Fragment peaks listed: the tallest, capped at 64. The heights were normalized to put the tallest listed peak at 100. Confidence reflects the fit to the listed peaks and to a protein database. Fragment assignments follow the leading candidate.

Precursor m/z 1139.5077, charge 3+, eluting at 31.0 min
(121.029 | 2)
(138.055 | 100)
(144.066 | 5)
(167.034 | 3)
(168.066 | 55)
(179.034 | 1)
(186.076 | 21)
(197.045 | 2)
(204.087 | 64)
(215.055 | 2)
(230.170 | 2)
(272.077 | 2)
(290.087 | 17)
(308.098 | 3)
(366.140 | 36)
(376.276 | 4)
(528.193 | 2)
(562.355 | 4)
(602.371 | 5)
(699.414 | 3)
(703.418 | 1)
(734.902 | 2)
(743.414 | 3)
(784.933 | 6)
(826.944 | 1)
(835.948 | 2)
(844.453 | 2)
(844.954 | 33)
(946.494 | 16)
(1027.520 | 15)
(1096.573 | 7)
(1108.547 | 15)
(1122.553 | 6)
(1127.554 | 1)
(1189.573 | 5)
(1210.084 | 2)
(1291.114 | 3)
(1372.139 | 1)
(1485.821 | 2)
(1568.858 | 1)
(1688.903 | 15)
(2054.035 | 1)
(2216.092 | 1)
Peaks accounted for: 138.055 [oxonium HexNAc fragment], 144.066 [oxonium HexNAc fragment], 168.066 [oxonium HexNAc-2H2O], 186.076 [oxonium HexNAc-H2O], 204.087 [oxonium HexNAc], 230.170 [cleaved tag], 290.087 [oxonium NeuGc-H2O], 308.098 [oxonium NeuGc], 366.140 [oxonium HexHexNAc], 376.276 [y1], 528.193 [oxonium Hex2HexNAc], 562.355 [y2], 699.414 [y3], 743.414 [Y0++], 844.954 [Y1++], 946.494 [Y2++], 1027.520 [Y3++], 1108.547 [Y4++], 1189.573 [Y5++], 1485.821 [Y0], 1688.903 [Y1], 2054.035 [Y3], 2216.092 [Y4]
Proposed peptides:
- [TMT6plex]-EN[Glycan:HexNAc4Hex5NeuGc1]NSIHWK[TMT6plex] selected as M+1 0.90
Mods: a TMT 6/10/11-plex tag on the N-terminus, an N-glycan of composition HexNAc4Hex5NeuGc1 on N2 and a TMT 6/10/11-plex tag on K8; Formula: C134[13C]8H225N21[15N]2O72; Monoisotopic mass: 3414.4861 Da; Bonds covered: 3 of 7; Order taken from the database: E1-I5

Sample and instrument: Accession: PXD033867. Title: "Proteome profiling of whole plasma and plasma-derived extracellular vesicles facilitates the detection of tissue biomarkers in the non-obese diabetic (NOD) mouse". The sample was taken from Mus musculus. The sample: strain: NOD; fraction: HiRIEF fraction 02. Digestion: trypsin. The fragmentation method was HCD, and the measurements were made on Q Exactive HF.